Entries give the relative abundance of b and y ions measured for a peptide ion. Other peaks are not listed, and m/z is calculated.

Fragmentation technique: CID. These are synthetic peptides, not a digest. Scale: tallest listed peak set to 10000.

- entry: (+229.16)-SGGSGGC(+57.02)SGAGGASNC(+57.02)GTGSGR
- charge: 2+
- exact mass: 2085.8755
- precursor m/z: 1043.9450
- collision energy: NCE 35
# | MZ | rel. int. | ion
1 | 317.202 | 1000 | b1
2 | 374.224 | 900 | b2
3 | 376.194 | 1200 | y4
4 | 431.245 | 1700 | b3
5 | 477.242 | 400 | y5
6 | 518.277 | 1700 | b4
7 | 534.263 | 1400 | y6
8 | 575.299 | 1600 | b5
9 | 604.757 | 700 | y14^2
10 | 632.320 | 2300 | b6
11 | 648.273 | 400 | y15^2
12 | 694.294 | 3101 | y7
13 | 756.799 | 300 | y17^2
14 | 792.351 | 5298 | b7
15 | 808.337 | 3401 | y8
16 | 879.383 | 3601 | b8
17 | 885.848 | 100 | y21^2
18 | 895.369 | 5898 | y9
19 | 936.404 | 7002 | b9
20 | 966.406 | 2000 | y10
21 | 1007.441 | 10000 | b10
22 | 1023.427 | 4199 | y11
23 | 1064.463 | 3701 | b11
24 | 1080.449 | 8701 | y12
25 | 1121.484 | 4800 | b12
26 | 1151.486 | 2600 | y13
27 | 1192.521 | 6602 | b13
28 | 1208.507 | 6201 | y14
29 | 1279.553 | 3601 | b14
30 | 1295.539 | 6899 | y15
31 | 1393.596 | 4099 | b15
32 | 1455.570 | 1700 | y16
33 | 1512.591 | 1500 | y17
34 | 1553.627 | 2800 | b16
35 | 1569.613 | 2900 | y18
36 | 1610.648 | 2000 | b17
37 | 1656.645 | 900 | y19
38 | 1711.696 | 1400 | b18
39 | 1713.666 | 2200 | y20
40 | 1768.718 | 500 | b19
41 | 1770.688 | 3501 | y21
42 | 1855.750 | 1000 | b20
43 | 1912.771 | 1899 | b21

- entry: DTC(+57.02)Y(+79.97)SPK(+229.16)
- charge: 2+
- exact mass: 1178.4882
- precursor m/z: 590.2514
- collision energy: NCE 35
# | MZ | rel. int. | ion
1 | 217.082 | 300 | b2
2 | 376.276 | 10000 | y1
3 | 377.113 | 2100 | b3
4 | 402.199 | 200 | y4^2
5 | 473.328 | 4600 | y2
6 | 482.214 | 6499 | y5^2
7 | 532.738 | 800 | y6^2
8 | 560.361 | 5898 | y3
9 | 620.142 | 1700 | b4
10 | 707.174 | 1000 | b5
11 | 803.390 | 1801 | y4
12 | 804.227 | 1200 | b6
13 | 963.421 | 300 | y5

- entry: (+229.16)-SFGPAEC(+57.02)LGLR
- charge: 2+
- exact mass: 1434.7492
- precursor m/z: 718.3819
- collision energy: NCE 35
# | MZ | rel. int. | ion
1 | 288.203 | 200 | y2
2 | 317.202 | 4299 | b1
3 | 345.224 | 1500 | y3
4 | 458.309 | 1200 | y4
5 | 464.271 | 3999 | b2
6 | 486.750 | 200 | y9^2
7 | 521.292 | 5698 | b3
8 | 618.345 | 8901 | b4
9 | 689.382 | 3501 | b5
10 | 747.382 | 1200 | y6
11 | 818.425 | 10000 | b6
12 | 915.472 | 6699 | y8
13 | 972.493 | 9302 | y9
14 | 978.455 | 3701 | b7
15 | 1091.539 | 2800 | b8
16 | 1119.562 | 6699 | y10
17 | 1148.561 | 3701 | b9
18 | 1261.645 | 3101 | b10

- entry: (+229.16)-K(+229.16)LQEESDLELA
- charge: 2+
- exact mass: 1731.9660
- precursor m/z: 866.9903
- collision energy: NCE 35
# | MZ | rel. int. | ion
1 | 543.832 | 400 | b5^2
2 | 587.428 | 400 | b1
3 | 644.861 | 5200 | b7^2
4 | 701.403 | 1500 | b8^2
5 | 765.924 | 10000 | b9^2
6 | 822.466 | 4800 | b10^2
7 | 828.571 | 100 | b3
8 | 957.613 | 100 | b4
9 | 1086.656 | 200 | b5
10 | 1288.715 | 100 | b7
11 | 1401.799 | 100 | b8

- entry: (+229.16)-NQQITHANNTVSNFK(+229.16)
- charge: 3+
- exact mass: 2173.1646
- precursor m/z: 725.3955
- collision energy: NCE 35
# | MZ | rel. int. | ion
1 | 344.213 | 385 | b1
2 | 376.276 | 5190 | y1
3 | 462.771 | 1538 | y6^2
4 | 472.272 | 769 | b2
5 | 476.264 | 5190 | b6^2
6 | 511.783 | 5000 | b7^2
7 | 523.344 | 5386 | y2
8 | 568.804 | 4807 | b8^2
9 | 576.814 | 385 | y8^2
10 | 600.330 | 1731 | b3
11 | 612.333 | 1731 | y9^2
12 | 625.826 | 8848 | b9^2
13 | 637.387 | 5000 | y3
14 | 676.349 | 7310 | b10^2
15 | 680.862 | 2886 | y10^2
16 | 713.414 | 10000 | b4
17 | 731.386 | 385 | y11^2
18 | 769.400 | 2693 | b12^2
19 | 787.928 | 192 | y12^2
20 | 814.462 | 4614 | b5
21 | 823.488 | 6152 | y5
22 | 826.421 | 2886 | b13^2
23 | 851.957 | 385 | y13^2
24 | 899.955 | 3462 | b14^2
25 | 915.987 | 2500 | y14^2
26 | 924.535 | 2886 | y6
27 | 951.521 | 2307 | b6
28 | 1022.558 | 961 | b7
29 | 1038.578 | 1731 | y7
30 | 1136.601 | 769 | b8
31 | 1152.621 | 2886 | y8
32 | 1223.658 | 1538 | y9